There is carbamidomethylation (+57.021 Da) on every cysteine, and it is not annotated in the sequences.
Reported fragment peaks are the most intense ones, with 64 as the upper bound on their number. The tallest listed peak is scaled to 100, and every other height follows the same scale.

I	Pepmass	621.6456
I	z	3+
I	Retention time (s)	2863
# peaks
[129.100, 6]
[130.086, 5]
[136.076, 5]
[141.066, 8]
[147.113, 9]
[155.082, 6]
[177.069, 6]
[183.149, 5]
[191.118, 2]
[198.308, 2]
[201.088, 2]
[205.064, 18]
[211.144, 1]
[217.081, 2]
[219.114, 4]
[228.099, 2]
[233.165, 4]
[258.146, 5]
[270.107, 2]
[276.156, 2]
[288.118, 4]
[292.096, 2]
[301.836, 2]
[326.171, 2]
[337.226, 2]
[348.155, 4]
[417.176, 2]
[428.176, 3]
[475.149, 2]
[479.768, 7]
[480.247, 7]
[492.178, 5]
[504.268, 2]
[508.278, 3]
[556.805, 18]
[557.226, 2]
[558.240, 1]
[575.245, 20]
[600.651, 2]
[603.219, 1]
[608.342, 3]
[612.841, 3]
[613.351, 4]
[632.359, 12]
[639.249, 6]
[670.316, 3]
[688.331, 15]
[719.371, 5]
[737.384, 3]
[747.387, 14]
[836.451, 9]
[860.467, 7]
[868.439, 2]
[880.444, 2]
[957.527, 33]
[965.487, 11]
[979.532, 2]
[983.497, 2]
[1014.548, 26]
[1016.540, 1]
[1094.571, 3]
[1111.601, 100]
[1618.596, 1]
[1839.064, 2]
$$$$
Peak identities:
130.086 y(1)-NH3
141.066 b(2)-CH4SO
147.113 y(1)
155.082 int(PG)
177.069 a(2)
183.149 int(LP-CO)
191.118 int(AF-CO)
201.088 int(EA)
205.064 b(2)
211.144 int(LP)
217.081 int(SE)
219.114 int(AF)
228.099 b(3)-CH4SO
258.146 y(2)-H2O
270.107 int(SEA-H2O)
276.156 y(2)
288.118 int(SEA)
292.096 b(3)
326.171 int(PID)
348.155 int(EAF)
428.176 b(5)-CH4SO
480.247 int(PGPID)
492.178 b(5)
504.268 y(4)
575.245 b(6)-CH4SO
608.342 int(PGPIDK)
612.841 y(11) 2+
632.359 y(5)
639.249 b(6)
688.331 b(7)-CH4SO
747.387 y(6)
860.467 y(7)
957.527 y(8)
1014.548 y(9)
1094.571 y(10)-NH3
1111.601 y(10)
Match: M[Oxidation]GSEAFLPGPIDKEVEK
P(correct): 0.99
Modified residues: oxidation on M1
Explained intensity: 77%
Protein: Ysc84 actin-binding domain-containing protein (SMACR_08560, A0A8S9A4L9)
Protein positions: 111-127
Protein's organism: Sordaria macrospora
Observed mass: 1861.915 Da

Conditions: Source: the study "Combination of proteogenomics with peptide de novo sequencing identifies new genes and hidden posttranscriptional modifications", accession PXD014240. The sample material stems from Sordaria macrospora. Experimental condition: strain: R19027 (wild type); genotype: wild type; genome: PRJNA391581; material: mycelium; time: 7 days; medium: BMM liquid medium; method: trypsin digestion, pH 8. Digestion: trypsin.